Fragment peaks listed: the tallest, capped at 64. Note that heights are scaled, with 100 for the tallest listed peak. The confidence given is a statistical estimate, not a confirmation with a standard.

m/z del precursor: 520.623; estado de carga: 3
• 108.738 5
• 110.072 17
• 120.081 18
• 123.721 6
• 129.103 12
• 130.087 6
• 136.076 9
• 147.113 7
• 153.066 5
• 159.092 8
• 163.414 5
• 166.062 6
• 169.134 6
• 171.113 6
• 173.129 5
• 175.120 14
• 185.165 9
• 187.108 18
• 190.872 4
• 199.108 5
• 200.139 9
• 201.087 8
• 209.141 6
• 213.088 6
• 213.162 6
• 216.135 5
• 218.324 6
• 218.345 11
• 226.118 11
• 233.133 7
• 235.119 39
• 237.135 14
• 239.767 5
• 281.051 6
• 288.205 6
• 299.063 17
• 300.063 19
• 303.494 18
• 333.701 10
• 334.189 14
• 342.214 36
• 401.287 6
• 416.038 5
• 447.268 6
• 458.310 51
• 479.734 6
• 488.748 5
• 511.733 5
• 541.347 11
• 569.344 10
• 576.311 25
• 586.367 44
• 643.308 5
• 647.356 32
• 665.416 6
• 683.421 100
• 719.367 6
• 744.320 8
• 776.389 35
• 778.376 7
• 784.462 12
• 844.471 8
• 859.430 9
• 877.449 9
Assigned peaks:
175.120	y1 +R
288.205	y2 +I
401.287	y3 +L
458.310	y4 +G
586.367	y5 +Q
683.421	y6 +P
342.214	y6 2+
784.462	y7 +T
235.119	b2 +PH
334.189	b3 +V
447.268	b4 +L
576.311	b5 +E
647.356	b6 +A
776.389	b7 +E
877.449	b8 +T
569.344	y5-NH3
333.701	y6-NH3 2+
859.430	b8-H2O
171.113	GL internal
199.108	TP internal
201.087	EA internal
209.141	HV-CO internal
226.118	PQ internal
237.135	HV internal
110.072	imm(H)
Call: PHVLEAETPQGLIR
Posterior probability: 0.99
Other candidates: nothing close
Mods: none
Chemical formula: C69H114N20O21
Share of listed intensity explained: 62%
Bond coverage: 12 of 13
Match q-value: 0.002
Cleavage: one end was not made by the enzyme
Residues whose order the peaks leave open: P1-H2

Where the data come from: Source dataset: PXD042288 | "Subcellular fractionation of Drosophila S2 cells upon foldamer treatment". Derived from Drosophila melanogaster. Sample details: material: cultured cells; medium: Schneider's Drosophila medium; time: 48 h. Enzymatic digestion was performed using trypsin. Fragmentation was carried out by HCD, with Q Exactive HF as the instrument.